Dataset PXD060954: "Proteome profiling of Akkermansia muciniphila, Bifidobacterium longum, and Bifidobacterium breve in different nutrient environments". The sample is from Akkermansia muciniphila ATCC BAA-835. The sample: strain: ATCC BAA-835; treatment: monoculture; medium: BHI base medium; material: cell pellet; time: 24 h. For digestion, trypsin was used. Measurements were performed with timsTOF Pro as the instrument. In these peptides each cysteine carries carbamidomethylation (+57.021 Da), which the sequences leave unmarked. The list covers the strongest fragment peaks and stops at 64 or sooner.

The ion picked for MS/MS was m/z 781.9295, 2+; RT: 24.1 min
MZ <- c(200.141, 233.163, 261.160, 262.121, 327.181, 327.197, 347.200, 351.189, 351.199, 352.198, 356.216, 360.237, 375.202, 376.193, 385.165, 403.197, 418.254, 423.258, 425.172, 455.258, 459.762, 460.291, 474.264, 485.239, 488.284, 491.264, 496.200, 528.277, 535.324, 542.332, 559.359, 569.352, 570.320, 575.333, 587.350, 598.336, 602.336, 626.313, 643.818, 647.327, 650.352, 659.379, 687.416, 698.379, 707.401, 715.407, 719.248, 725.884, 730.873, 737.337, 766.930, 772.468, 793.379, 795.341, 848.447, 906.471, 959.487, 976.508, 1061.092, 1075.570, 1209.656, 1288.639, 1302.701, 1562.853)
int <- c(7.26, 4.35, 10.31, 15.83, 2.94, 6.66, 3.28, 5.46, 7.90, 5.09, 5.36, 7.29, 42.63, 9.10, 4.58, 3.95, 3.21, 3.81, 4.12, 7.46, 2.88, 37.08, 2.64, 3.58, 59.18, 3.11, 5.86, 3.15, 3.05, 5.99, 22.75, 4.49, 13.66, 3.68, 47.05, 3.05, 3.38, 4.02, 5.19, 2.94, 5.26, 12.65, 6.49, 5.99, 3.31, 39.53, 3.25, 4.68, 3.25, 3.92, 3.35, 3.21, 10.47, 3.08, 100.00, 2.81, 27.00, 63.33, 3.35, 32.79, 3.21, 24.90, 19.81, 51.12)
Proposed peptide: LFNLVQPTDAIFGK
Chance of being right: 99%
Modifications: none | Calculated monoisotopic mass: 1561.8504 Da | Error: -3.8 ppm | Explained intensity: 73% | Bonds covered: 8 of 13 | Source protein: Pantothenate synthetase (panC, B2UND0) | Stretches of unproven order: L1-F2, P7-T8, A10-I11, F12-K14
What each peak is: a2 at 233.163 | b2 at 261.160 | y3 at 351.199 | b3 at 375.202 | int(NLVQ) at 455.258 | a4 at 460.291 | b4 at 488.284 | y5 at 535.324 | a5 at 559.359 | b5-H2O at 569.352 | b5-NH3 at 570.320 | b5 at 587.350 | y6 at 650.352 | a6 at 687.416 | b6-NH3 at 698.379 | b6 at 715.407 | y8 at 848.447 | y9-NH3 at 959.487 | y9 at 976.508 | y10 at 1075.570 | y12 at 1302.701 | precursor at 1562.853